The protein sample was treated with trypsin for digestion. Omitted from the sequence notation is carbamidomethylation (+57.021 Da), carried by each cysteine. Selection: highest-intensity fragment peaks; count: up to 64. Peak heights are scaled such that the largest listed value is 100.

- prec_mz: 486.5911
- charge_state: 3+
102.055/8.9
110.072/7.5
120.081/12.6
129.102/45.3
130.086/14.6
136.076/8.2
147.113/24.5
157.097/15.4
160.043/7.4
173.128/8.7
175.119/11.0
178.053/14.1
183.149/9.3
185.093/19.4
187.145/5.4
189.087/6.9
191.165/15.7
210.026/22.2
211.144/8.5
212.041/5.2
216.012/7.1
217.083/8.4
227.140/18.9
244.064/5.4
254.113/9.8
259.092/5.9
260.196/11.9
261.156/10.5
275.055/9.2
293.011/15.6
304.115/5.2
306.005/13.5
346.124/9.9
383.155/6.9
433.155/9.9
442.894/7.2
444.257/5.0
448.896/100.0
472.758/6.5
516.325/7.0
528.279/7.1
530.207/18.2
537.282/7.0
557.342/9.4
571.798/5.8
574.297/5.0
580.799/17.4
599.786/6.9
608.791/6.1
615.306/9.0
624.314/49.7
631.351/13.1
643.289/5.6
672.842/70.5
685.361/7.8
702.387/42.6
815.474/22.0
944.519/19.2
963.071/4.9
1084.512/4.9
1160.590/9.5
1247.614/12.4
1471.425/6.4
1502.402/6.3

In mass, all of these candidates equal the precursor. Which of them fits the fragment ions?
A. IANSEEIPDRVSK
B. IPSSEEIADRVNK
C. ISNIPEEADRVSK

The peptide is IPSSEEIADRVNK (B). Number of matched b and y ions: 2 for A, 16 for B and 2 for C.

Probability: 99%
Ion assignments:
102.06	immonium E
129.10	y1-H2O
130.09	y1-NH3
147.11	y1
157.10	int(PS-CO)
183.15	a2
185.09	int(PS)
189.09	int(SE-CO)
211.14	b2
217.08	int(SE)
259.09	int(EE)
261.16	y2
304.12	int(SSE)
346.12	int(SEE)
433.16	int(SSEE)
448.90	y12+++
472.76	y8++
516.33	y4
528.28	y9-H2O++
530.21	int(PSSEE)
537.28	y9++
571.80	y10-H2O++
580.80	y10++
615.31	y11-H2O++
624.31	y11++
631.35	y5
643.29	b6
672.84	y12++
685.36	y6-NH3
702.39	y6
815.47	y7
944.52	y8
1160.59	y10
1247.61	y11